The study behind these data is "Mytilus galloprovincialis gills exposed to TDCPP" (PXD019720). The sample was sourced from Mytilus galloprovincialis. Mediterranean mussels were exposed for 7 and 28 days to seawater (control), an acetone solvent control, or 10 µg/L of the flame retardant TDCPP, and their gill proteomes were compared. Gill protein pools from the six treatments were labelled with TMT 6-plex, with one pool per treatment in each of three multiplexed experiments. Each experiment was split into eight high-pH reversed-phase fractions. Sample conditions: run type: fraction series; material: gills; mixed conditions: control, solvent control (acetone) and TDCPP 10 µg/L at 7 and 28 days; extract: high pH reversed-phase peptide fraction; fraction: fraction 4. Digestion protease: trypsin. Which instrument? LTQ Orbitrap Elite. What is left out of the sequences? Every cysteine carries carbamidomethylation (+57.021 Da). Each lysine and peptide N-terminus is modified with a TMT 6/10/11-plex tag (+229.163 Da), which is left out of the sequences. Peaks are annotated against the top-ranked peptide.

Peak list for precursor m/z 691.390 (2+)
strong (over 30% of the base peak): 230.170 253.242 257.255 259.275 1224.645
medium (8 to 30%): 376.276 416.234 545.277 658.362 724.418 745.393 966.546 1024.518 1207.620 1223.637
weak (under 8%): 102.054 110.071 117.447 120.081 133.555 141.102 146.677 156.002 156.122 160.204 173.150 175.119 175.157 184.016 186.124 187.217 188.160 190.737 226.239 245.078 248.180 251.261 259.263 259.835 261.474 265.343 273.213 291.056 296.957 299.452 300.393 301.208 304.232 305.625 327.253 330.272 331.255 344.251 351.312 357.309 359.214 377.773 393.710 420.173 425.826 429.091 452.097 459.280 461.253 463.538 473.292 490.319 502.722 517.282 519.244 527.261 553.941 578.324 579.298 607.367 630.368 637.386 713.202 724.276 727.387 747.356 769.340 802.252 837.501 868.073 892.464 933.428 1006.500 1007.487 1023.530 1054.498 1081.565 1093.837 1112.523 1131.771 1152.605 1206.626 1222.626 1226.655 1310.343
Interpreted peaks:
mz,ion
376.276,y1 +K
490.319,y2 +N
637.386,y3 +F
724.418,y4 +S
837.501,y5 +L
966.546,y6 +E
1081.565,y7 +D
301.208,b1 +A
416.234,b2 +D
545.277,b3 +E
658.362,b4 +L
745.393,b5 +S
892.464,b6 +F
1006.500,b7 +N
473.292,y2-NH3
527.261,b3-H2O
727.387,b5-H2O
273.213,a1
517.282,a3
630.368,a4
102.054,imm(E)
120.081,imm(F)
230.170,whole tag
Interpretation: ADELSFNK, 0.99
Calculated mass: 1380.7655 Da; Bond coverage: 7 of 7; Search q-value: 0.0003; From protein: Phosphoinositide phospholipase C (MGAL_10B076916, A0A8B6EKP0); Residues: 728-735; Taxon: Mytilus galloprovincialis; Observed mass: 1380.765 Da; Stretches of unproven order: none